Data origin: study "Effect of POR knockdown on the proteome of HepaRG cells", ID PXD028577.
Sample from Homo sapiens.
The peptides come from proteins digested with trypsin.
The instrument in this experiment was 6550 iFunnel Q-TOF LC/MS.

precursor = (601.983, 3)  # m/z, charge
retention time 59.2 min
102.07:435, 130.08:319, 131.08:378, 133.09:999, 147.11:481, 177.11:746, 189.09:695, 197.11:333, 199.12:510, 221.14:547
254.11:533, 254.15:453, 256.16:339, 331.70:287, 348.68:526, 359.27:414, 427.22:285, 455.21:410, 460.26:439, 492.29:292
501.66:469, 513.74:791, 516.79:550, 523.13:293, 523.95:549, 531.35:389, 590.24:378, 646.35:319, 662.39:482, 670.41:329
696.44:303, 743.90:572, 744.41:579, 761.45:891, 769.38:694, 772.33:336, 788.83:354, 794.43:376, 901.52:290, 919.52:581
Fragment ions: y7 (761.45), a2 (189.09), y9 (919.52), y14 2+ (743.90), y6 (662.39), y1 (147.11), y9 2+ (460.26), y3 (359.27), int(PDEL) (455.21), y5 (531.35), y15 2+ (794.43), b7 (772.33), y1-NH3 (130.08), y9-H2O (901.52), y6 2+ (331.70)
Assignment: DTTPDELLSAVMTAVLK
Match probability: 0.99
Theoretical neutral mass: 1802.9336 Da | Protein: 3-ketoacyl-CoA thiolase, peroxisomal (ACAA1, P09110) | Location: 58-74 | Taxon: Homo sapiens | Stretches of unproven order: D1-T2, P4-L7, S9-A10, T13-A14, V15-L16